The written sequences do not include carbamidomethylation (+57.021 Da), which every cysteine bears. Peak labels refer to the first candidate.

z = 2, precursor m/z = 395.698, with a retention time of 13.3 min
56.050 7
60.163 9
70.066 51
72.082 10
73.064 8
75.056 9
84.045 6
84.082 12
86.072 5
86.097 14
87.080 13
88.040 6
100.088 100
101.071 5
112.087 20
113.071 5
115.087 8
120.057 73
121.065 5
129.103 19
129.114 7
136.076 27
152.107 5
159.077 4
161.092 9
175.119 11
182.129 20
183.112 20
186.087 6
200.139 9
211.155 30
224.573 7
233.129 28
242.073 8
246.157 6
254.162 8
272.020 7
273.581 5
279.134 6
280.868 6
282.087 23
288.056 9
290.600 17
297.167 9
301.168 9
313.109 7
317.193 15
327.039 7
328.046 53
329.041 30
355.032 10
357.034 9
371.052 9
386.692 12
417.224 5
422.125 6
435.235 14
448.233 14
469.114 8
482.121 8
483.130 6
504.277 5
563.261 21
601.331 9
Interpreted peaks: 175.119 y1 +R | 246.157 y2 +A | 317.193 y3 +A | 448.233 y4 +M | 563.261 y5 +D | 101.071 a1 | 200.139 a2 | 386.692 parent-H2O²⁺ | 72.082 imm. V | 84.045 imm. Q-NH3 | 88.040 imm. D | 112.087 imm. R-NH3 | 129.114 imm. R
Suggested sequence: QVDMAAR
Confidence in the match: 0.90
Mods: none | Calculated mass: 789.3803 Da | Matched intensity: 15% | Bond coverage: 5 of 6

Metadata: Digest: trypsin. MS/MS fragmentation: HCD.